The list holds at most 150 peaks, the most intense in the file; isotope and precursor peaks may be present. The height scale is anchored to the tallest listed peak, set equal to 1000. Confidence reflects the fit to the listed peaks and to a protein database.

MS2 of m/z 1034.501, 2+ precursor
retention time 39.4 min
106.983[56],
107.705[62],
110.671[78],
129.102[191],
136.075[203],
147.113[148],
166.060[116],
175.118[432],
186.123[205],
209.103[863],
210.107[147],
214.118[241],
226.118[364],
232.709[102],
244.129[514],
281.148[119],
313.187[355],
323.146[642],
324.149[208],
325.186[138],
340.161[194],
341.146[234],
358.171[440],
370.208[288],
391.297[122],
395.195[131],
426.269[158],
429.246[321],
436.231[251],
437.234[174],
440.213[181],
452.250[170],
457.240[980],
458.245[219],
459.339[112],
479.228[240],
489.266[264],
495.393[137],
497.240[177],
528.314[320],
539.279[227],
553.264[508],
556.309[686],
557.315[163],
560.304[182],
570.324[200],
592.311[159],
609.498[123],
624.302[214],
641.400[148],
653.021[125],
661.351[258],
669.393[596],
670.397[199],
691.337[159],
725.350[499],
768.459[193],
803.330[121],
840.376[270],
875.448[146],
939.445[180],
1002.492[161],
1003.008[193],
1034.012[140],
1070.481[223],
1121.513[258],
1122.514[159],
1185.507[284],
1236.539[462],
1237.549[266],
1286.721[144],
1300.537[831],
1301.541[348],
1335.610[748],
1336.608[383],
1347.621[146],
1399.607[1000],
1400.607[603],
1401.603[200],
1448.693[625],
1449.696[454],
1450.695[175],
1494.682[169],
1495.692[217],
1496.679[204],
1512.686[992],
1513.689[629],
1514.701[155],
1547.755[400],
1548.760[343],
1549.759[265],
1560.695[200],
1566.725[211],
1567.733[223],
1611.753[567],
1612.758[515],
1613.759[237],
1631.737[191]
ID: DKNVVIVDDMVDTAGTM[+15.9949]TK (99%)
Modifications: oxidation on M17
Molecular formula: C85H146N22O33S2
Theoretical neutral mass: 2066.9864 Da
Backbone bonds with an ion: 15 of 18
Order not shown by the fragments: D1-K2, G15-T16, M17-T18
Fragment ions: 1399.607 [y13+], 1512.686 [y14+], 457.240 [b4+], 1300.537 [y12+], 1335.610 [y13-CH4SO+], 556.309 [b5+], 1513.689 [y14+ isotope], 1448.693 [y14-CH4SO+], 1400.607 [y13+ isotope], 669.393 [b6+], 1611.753 [y15+], 1612.758 [y15+ isotope], 244.129 [b2+], 553.264 [y5+], 725.350 [y7+], 1236.539 [y12-CH4SO+], 1449.696 [y14-CH4SO+ isotope], 358.171 [b3+], 1547.755 [y15-CH4SO+], 1336.608 [y13-CH4SO+ isotope], 226.118 [b2-H2O+], 313.187 [int(NVV)], 1301.541 [y12+ isotope], 1548.760 [y15-CH4SO+ isotope], 429.246 [a4+], 528.314 [a5+], 1185.507 [y11+], 840.376 [y8+], 1237.549 [y12-CH4SO+ isotope], 1549.759 [y15-CH4SO+ 2nd isotope], 489.266 [y5-CH4SO+], 661.351 [y7-CH4SO+], 1121.513 [y11-CH4SO+], 214.118 [int(NV)], 1613.759 [y15+ 2nd isotope], 341.146 [b3-NH3+], 539.279 [b5-NH3+], 1070.481 [y10+], 458.245 [b4+ isotope], 1495.692 [y14-H2O+ isotope], 624.302 [y6+], 186.123 [int(NV-CO)], 1401.603 [y13+ 2nd isotope], 670.397 [b6+ isotope], 340.161 [b3-H2O+], 768.459 [b7+], 129.102 [y1-H2O+], 560.304 [y6-CH4SO+], 440.213 [b4-NH3+], 939.445 [y9+], 1450.695 [y14-CH4SO+ 2nd isotope], 1494.682 [y14-H2O+], 557.315 [b5+ isotope], 1122.514 [y11-CH4SO+ isotope], 426.269 [int(NVVI)], 1514.701 [y14+ 2nd isotope], 147.113 [y1+], 641.400 [a6+], 875.448 [y9-CH4SO+], 395.195 [y3+]

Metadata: The material is from Prevotella intermedia ATCC 25611 = DSM 20706. The sample: strain: ATCC 25611. Proteolysis was carried out with trypsin. Instrument of acquisition: Orbitrap Fusion Lumos.